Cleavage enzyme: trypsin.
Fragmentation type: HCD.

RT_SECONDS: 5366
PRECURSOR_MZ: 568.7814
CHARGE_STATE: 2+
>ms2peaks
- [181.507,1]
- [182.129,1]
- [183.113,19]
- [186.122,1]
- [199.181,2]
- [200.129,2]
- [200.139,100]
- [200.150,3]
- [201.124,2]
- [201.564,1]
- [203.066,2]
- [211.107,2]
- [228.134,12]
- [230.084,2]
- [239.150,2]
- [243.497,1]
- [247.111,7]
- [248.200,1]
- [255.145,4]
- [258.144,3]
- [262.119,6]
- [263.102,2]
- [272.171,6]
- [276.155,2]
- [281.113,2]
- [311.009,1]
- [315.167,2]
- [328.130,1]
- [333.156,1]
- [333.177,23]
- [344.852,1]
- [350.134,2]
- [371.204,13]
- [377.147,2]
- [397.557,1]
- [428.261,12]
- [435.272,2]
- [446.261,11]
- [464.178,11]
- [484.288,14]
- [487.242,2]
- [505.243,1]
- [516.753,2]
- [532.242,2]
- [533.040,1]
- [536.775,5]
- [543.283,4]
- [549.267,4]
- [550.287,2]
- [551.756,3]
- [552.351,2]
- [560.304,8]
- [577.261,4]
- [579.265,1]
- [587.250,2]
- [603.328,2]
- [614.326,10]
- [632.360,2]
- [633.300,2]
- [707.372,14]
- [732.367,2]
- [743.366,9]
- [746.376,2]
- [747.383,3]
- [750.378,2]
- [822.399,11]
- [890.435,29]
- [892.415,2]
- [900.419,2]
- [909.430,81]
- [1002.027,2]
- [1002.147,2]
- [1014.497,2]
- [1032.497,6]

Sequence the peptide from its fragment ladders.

Converting the precursor at m/z 568.7814 (2+) to neutral mass gives 1135.548 Da.

y ions: C-terminus first, starting mass water plus a proton (19.018):
y2 276.155: +257.137 = a gap, perhaps E + K, or R + T
y3 333.177: +57.022 = G
y4 446.261: +113.084 = L/I
y5 560.304: +114.043 = N
y6 707.372: +147.068 = F
y7 822.399: +115.027 = D
y8 909.430: +87.031 = S
Last y ion to MH+: 227.13 = a gap, perhaps A + R, or L/I + N, or Q + V

Starting from a proton (1.007), the b series reads from the N-terminus:
b2 228.134: +227.127 = a gap, perhaps A + R, or L/I + N, or Q + V
b3 315.167: +87.033 = S
b5 577.261: +262.094 = a gap, perhaps D + F, or M + M

Sequence with mass gaps: [227.127 Da]SDFNLG[257.137 Da]. Read L as L or I.

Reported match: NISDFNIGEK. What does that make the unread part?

NI weighs 227.127, for the gap of 227.127.
EK weighs 257.138, for the gap of 257.137.
The whole peptide comes to 1135.551 Da, against 1135.548 measured.

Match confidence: 0.99
Peaks accounted for:
internal IS-H2O: 183.113
a2: 200.139
internal IS: 201.124
internal SD: 203.066
b2-NH3: 211.107
b2: 228.134
y2-H2O: 258.144
internal FN: 262.119
internal DF: 263.102
y2: 276.155
b3: 315.167
y3: 333.177
internal SDF: 350.134
internal DFN: 377.147
y4: 446.261
internal SDFN: 464.178
a5: 549.267
y5: 560.304
b5: 577.261
y6: 707.372
y7: 822.399
y8: 909.430